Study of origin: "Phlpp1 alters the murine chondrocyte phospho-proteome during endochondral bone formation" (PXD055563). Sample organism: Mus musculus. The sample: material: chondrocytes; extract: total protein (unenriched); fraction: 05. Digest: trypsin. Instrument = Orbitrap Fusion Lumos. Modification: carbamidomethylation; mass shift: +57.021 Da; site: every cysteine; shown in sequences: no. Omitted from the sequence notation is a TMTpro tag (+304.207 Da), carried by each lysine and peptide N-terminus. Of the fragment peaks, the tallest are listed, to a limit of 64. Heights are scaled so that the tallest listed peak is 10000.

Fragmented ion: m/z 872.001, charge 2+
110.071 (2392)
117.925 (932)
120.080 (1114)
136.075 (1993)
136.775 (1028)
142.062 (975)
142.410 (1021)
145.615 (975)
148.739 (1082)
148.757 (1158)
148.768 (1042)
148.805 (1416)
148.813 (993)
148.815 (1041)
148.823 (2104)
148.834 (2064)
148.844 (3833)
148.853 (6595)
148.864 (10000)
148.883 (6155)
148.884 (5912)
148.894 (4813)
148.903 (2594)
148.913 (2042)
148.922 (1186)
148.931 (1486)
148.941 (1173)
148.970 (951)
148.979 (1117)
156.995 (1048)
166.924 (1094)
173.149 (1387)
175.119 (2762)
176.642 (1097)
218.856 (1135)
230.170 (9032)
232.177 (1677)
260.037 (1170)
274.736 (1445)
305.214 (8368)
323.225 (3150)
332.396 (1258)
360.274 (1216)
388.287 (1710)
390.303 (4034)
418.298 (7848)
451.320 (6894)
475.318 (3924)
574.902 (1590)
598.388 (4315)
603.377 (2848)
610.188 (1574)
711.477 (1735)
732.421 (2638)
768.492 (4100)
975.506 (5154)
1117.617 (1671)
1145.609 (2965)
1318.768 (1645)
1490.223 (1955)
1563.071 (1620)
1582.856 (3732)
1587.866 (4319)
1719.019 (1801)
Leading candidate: LGQEQDGIFK, confident
Backbone bonds with an ion: 8 of 9
Source protein: Neuroblastoma amplified sequence (Nbas, E9Q411)
Protein's organism: Mus musculus
Order taken from the database: Q5-D6
Ions assigned:
- 451.32: y1
- 598.39: y2
- 711.48: y3
- 768.49: y4
- 418.30: b1
- 475.32: b2
- 603.38: b3
- 732.42: b4
- 975.51: b6
- 1145.61: b8
- 390.30: a1
- 1117.62: a8
- 120.08: imm F
- 305.21: whole tag